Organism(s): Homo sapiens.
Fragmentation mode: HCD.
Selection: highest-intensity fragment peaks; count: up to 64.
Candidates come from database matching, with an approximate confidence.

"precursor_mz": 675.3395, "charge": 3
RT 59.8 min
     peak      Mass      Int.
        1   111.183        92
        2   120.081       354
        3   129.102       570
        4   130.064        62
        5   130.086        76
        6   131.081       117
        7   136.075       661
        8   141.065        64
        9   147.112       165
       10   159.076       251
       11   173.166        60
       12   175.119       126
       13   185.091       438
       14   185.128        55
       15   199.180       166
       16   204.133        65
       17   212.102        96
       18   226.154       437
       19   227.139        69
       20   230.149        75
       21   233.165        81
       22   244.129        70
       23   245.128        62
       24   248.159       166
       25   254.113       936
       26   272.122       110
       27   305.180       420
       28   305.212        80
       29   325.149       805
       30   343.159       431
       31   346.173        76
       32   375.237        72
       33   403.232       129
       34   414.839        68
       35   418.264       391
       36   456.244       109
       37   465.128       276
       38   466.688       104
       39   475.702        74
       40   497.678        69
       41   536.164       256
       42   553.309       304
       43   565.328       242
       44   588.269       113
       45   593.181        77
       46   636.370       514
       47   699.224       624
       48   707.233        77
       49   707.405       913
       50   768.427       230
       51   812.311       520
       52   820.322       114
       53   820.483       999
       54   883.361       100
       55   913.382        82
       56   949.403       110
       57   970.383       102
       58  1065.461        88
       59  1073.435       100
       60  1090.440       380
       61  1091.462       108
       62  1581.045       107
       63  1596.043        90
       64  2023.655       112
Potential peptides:
* (carb)-PKPC(cam)QYC(cam)NIIAAFIGTK [99%]
Mods: carbamylation on the N-terminus, carbamidomethylation on C4 and carbamidomethylation on C7 | Theoretical neutral mass: 2023.0019 Da | Matched intensity: 39% | Bonds covered: 9 of 16 | Source protein: Protein FAM76B (FAM76B, Q5HYJ3) | Protein's organism: Homo sapiens | Neutral mass: 2022.997 Da
Labelled peaks: 120.081: F immonium, 129.102: y1-H2O, 130.086: y1-NH3, 136.075: Y immonium, 141.065: b1, 147.112: y1, 230.149: y2-H2O, 248.159: y2, 305.180: y3, 403.232: int(IAAF), 418.264: y4, 565.328: y5, 636.370: y6, 707.405: y7, 820.483: y8